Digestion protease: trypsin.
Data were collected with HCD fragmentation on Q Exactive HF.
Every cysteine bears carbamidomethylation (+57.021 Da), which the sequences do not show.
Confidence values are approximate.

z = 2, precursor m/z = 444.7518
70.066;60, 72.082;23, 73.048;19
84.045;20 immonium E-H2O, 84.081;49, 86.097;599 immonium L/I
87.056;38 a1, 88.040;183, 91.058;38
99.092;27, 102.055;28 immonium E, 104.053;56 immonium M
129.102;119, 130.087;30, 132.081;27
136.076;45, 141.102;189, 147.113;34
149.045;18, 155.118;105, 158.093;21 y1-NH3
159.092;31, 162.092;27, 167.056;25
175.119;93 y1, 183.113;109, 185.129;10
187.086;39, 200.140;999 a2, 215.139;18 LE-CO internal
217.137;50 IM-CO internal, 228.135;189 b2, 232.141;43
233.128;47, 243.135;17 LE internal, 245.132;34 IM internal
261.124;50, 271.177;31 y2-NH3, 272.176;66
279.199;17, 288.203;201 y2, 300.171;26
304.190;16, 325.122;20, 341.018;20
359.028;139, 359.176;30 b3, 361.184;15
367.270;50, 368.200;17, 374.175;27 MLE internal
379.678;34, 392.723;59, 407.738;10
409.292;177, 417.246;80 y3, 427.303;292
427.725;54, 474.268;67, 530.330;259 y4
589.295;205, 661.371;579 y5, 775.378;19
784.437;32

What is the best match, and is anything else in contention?
NIMLEIR
Probability correct: 0.99

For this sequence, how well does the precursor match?
That is an error of -0.9 ppm, since the calculated m/z is 444.7522.